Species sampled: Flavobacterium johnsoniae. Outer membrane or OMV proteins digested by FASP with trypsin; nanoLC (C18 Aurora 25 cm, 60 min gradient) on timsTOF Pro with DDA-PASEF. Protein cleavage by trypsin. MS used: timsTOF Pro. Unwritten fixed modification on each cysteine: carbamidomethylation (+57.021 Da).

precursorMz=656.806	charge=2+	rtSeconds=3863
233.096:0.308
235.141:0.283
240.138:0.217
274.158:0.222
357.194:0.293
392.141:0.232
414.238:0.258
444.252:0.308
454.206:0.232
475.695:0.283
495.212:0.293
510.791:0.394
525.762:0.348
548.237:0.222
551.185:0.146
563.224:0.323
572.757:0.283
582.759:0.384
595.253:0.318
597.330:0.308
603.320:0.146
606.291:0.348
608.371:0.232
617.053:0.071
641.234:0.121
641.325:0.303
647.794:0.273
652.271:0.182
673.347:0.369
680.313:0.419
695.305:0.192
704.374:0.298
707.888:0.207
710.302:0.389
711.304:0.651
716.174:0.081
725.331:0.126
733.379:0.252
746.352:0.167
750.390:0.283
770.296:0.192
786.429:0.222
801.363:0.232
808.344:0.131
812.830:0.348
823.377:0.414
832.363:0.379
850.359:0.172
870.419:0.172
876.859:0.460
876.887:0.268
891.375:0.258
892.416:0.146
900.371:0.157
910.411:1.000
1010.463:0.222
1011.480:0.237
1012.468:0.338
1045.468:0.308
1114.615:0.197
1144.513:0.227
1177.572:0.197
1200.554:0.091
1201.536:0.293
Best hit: IGMTSIFDEN[+0.9840]GK [uncertain, 50%]
Assignments: 563.224 -> y5 | 710.302 -> y6 +F | 823.377 -> y7 +I | 910.411 -> y8 +S | 1011.480 -> y9 +T | 603.320 -> b6 | 750.390 -> b7 +F | 892.416 -> y8-H2O | 274.158 -> a3 | 647.794 -> parent-H2O++